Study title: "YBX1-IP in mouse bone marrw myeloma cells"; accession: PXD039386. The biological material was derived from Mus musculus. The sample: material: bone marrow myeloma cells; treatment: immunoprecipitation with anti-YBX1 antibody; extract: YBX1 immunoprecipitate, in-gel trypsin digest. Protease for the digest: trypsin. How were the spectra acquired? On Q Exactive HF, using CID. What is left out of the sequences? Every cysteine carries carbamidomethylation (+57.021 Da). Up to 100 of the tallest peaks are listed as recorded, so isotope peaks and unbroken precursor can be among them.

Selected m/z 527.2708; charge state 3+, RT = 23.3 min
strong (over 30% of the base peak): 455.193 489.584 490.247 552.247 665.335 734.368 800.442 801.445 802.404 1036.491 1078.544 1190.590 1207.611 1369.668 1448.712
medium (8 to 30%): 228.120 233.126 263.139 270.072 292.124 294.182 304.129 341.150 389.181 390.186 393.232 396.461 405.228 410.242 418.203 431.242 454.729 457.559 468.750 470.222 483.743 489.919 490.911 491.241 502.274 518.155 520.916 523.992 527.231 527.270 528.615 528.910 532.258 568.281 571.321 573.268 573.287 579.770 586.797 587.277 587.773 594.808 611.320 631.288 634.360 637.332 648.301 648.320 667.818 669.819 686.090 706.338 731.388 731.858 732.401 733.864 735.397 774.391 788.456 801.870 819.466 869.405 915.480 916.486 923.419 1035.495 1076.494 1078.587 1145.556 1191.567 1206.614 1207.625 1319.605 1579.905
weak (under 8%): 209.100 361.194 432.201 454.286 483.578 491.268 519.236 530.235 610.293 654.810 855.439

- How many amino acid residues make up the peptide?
  Length: 12 residues.

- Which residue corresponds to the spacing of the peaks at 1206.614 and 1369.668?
  The distance between the peaks is 163.054, which fits the residue mass of tyrosine (Y), 163.063.

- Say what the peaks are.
  294.182 is y2; 431.242 is y3; 802.404 is y6; 1206.614 is y9; 1369.668 is y10; 733.864 is y11 2+; 489.584 is y11 3+; 502.274 is b4; 665.335 is b5; 915.480 is b7; 1078.544 is b8; 648.320 is y5-NH3; 648.301 is b5-NH3; 455.193 is YQY internal; 519.236 is YAHF internal; 552.247 is PYQY internal; 568.281 is YQYL internal; 489.919 is y11 3+ iso1

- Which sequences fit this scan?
  LPYQYLHYAHFK (confident)